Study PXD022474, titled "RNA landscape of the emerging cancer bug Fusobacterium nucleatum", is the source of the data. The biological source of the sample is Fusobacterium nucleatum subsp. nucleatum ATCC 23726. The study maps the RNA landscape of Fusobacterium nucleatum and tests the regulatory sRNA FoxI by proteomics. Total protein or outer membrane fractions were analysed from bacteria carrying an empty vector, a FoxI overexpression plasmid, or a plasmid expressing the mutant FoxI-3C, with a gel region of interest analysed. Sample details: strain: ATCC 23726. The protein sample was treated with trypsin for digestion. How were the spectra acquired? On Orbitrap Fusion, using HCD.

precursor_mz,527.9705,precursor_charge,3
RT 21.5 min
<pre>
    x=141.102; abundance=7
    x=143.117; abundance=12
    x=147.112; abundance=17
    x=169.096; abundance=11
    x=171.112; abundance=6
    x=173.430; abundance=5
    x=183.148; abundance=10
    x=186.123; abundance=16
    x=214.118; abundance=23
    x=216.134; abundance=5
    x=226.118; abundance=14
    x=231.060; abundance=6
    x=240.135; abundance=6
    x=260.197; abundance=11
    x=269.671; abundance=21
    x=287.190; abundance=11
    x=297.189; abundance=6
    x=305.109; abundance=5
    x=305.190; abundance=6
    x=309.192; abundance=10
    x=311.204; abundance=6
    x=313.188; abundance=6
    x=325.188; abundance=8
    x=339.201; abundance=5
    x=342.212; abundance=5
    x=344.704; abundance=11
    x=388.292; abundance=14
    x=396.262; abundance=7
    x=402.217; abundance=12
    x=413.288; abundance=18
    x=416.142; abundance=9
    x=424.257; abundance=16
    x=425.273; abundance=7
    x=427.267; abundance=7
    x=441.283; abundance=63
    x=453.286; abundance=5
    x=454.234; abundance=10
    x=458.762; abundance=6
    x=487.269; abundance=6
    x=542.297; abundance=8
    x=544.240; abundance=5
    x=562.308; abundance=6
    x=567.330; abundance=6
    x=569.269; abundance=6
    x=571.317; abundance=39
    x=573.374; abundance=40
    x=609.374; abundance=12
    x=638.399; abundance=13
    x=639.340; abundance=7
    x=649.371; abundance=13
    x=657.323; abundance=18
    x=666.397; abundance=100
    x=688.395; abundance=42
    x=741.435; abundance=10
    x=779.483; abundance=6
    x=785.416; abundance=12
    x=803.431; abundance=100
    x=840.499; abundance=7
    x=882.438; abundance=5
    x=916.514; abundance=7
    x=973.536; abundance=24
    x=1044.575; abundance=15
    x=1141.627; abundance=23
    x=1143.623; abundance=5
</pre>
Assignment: KVNVPAGIDDGQKLK
Estimated confidence: 0.99
Could also be: n/a
Modifications: none
Calculated mass: 1580.8886 Da
Precursor error: +0.7 ppm
Explained intensity: 84%
Protein: Chaperone protein DnaJ (dnaJ, Q8RH03)
Location: 233-247
Protein's organism: Fusobacterium nucleatum
Residues the ladder does not order: K1-N3, G11-Q12
Annotation: [(141.102, "PA-CO internal"), (143.117, "GI-CO internal"), (147.112, "y1"), (169.096, "PA internal"), (171.112, "GI internal"), (186.123, "VN-CO internal"), (214.118, "VN internal"), (226.118, "PAG internal"), (231.060, "DD internal"), (260.197, "y2"), (269.671, "b5++"), (287.190, "y5++"), (305.190, "b6++"), (313.188, "VNV internal"), (325.188, "b3-NH3"), (342.212, "b3"), (344.704, "y6++"), (388.292, "y3"), (402.217, "y7++"), (413.288, "a4"), (416.142, "DDGQ internal"), (424.257, "b4-NH3"), (427.267, "GQKL internal"), (441.283, "b4"), (454.234, "PAGID internal"), (458.762, "y8++"), (487.269, "y9++"), (562.308, "y11-H2O++"), (571.317, "y11++"), (573.374, "y5"), (609.374, "b6"), (638.399, "a7"), (649.371, "b7-NH3"), (666.397, "b7"), (688.395, "y6"), (779.483, "b8"), (785.416, "y7-H2O"), (803.431, "y7"), (916.514, "y8"), (973.536, "y9"), (1044.575, "y10"), (1141.627, "y11")]